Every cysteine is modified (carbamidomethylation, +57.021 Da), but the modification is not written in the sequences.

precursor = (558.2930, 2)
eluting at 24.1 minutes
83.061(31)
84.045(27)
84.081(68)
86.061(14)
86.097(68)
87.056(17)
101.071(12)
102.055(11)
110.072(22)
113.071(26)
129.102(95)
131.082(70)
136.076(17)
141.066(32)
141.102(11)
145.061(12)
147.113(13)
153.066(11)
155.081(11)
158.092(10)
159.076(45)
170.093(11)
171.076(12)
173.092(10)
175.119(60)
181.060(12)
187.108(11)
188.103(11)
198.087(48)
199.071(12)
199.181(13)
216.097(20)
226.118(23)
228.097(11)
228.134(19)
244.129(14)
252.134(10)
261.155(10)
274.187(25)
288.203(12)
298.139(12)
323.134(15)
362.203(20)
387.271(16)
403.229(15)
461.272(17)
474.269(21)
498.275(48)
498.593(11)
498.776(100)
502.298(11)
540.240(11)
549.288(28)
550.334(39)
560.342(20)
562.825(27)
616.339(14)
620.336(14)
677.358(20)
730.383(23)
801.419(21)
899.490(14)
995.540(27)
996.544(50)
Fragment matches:
ion	m/z
y1	175.119
y2	274.187
y3	403.229
y4	502.298
y5	616.339
y6	730.383
y7	801.419
b2	216.097
y1-17	158.092
b2-18	198.087
b2-17	199.071
b3-17	298.139
a1	101.071
a2	188.103
precursor-18^2	549.288
imm(E-18)	84.045
imm(N)	87.056
imm(E)	102.055
Peptide call: QSVANNVEVR (0.99)
Calculated mass: 1114.5731 Da; Precursor mass error: -1.5 ppm; Matched intensity: 24%; Cleavages seen: 8 of 9; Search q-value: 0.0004; Protein match: AP-1 complex subunit mu-2 (AP1M2, A0A671YQC3); Location: 305-314; Protein's organism: Sparus aurata; Neutral mass: 1114.571 Da; Order not fixed by the main ion series: Q1-S2

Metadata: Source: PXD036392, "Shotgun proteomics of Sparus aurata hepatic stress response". The sample originates from Sparus aurata. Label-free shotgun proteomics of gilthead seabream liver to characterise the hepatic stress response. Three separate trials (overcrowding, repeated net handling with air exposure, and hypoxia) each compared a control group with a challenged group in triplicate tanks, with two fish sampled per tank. For digestion, trypsin was used. Acquisition instrument: Q Exactive.